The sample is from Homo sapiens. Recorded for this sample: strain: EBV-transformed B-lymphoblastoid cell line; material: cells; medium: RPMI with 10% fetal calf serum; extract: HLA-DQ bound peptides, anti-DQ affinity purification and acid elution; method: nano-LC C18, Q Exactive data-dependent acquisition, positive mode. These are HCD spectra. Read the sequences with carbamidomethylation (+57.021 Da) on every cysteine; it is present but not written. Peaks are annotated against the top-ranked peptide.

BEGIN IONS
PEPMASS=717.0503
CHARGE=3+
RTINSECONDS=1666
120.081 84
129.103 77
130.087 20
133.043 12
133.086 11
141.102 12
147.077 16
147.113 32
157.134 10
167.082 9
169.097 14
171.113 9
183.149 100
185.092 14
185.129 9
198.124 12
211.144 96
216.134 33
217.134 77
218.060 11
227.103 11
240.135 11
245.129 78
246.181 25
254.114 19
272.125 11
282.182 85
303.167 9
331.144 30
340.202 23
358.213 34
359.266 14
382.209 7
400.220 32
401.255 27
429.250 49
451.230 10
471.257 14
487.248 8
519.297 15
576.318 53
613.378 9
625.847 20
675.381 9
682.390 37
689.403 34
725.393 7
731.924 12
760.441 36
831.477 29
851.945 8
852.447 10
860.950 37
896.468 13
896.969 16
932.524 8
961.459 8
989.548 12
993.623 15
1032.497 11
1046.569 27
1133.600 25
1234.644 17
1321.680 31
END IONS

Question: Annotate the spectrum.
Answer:
| m/z | ion |
|---|---|
| 147.113 | y1 |
| 246.181 | y2 |
| 359.266 | y3 |
| 519.297 | y4 |
| 576.318 | y5 |
| 689.403 | y6 |
| 760.441 | y7 |
| 831.477 | y8 |
| 932.524 | y9 |
| 989.548 | y10 |
| 1046.569 | y11 |
| 1133.600 | y12 |
| 1234.644 | y13 |
| 1321.680 | y14 |
| 725.393 | y15++ |
| 860.950 | y18++ |
| 896.468 | y19++ |
| 245.129 | b2 |
| 358.213 | b3 |
| 429.250 | b4 |
| 129.103 | y1-H2O |
| 130.087 | y1-NH3 |
| 851.945 | y18-H2O++ |
| 340.202 | b3-H2O |
| 217.134 | a2 |
| 401.255 | a4 |
| 141.102 | int(AP-CO) |
| 157.134 | int(LA-CO) |
| 167.082 | int(PS-H2O) |
| 169.097 | int(AP) |
| 171.113 | int(LG) |
| 183.149 | int(PL-CO) |
| 185.092 | int(PS) |
| 185.129 | int(LA) |
| 198.124 | int(SK-H2O) |
| 211.144 | int(PL) |
| 216.134 | int(SK) |
| 218.060 | int(GC) |
| 254.114 | int(PSS-H2O) |
| 272.125 | int(PSS) |
| 282.182 | int(PLA) |
| 303.167 | int(SSK) |
| 331.144 | int(LGC) |
| 400.220 | int(PSSK) |
| 487.248 | int(PSSKS) |
| 120.081 | immonium F |
| 133.043 | immonium C(cam) |
| 852.447 | y18-H2O++ isotope |
| 896.969 | y19++ isotope |

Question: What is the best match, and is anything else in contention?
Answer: FPLAPSSKSTSGGTAALGCLVK [99%]

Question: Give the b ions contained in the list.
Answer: b2, b3 and b4.

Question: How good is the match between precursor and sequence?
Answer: The calculated value is m/z 717.0489, and the resulting error is +1.9 ppm.

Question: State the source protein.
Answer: Immunoglobulin gamma-1 heavy chain (P0DOX5), residues 128 to 149 (shared; other genes: 1).